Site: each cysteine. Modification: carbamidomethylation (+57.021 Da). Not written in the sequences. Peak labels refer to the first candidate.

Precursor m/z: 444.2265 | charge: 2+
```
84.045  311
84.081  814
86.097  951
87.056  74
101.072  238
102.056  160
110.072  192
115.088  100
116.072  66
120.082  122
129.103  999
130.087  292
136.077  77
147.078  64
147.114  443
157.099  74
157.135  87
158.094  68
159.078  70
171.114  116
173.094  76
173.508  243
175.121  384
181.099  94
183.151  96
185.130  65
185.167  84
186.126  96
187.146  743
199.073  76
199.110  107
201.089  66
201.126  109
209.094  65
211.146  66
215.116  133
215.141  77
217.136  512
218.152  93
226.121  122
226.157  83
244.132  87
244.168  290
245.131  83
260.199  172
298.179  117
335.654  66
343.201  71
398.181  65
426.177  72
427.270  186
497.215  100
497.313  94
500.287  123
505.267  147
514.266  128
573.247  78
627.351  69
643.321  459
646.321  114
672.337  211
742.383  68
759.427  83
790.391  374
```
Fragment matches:
  129.103 y1-H2O
  84.081 Imm-K-NH3
  217.136 a2
  643.321 y7
  147.114 y1
  790.391 y8
  130.087 y1-NH3
  110.072 Imm-H
  120.082 Imm-F
  201.126 y2-NH3
  218.152 y2
  245.131 b2
  335.654 b7++
Top hit: PFGGSSHAK
How sure: high, 95%
Alternative assignments: none close
Mods: none; Error: +9.8 ppm; Cleavages seen: 4 of 8; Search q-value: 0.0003; Protein's organism: Saccharomyces cerevisiae; Measured neutral mass: 886.438 Da; Termini: one end was not made by the enzyme; Order not shown by the fragments: G3-H7

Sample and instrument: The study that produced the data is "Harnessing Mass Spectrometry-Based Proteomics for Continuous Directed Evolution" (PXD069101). Sample species: Saccharomyces cerevisiae. Sample conditions: method: nano C18 LC, Orbitrap Fusion DDA, label-free. Proteins were proteolysed with trypsin. Fragmentation was done with HCD.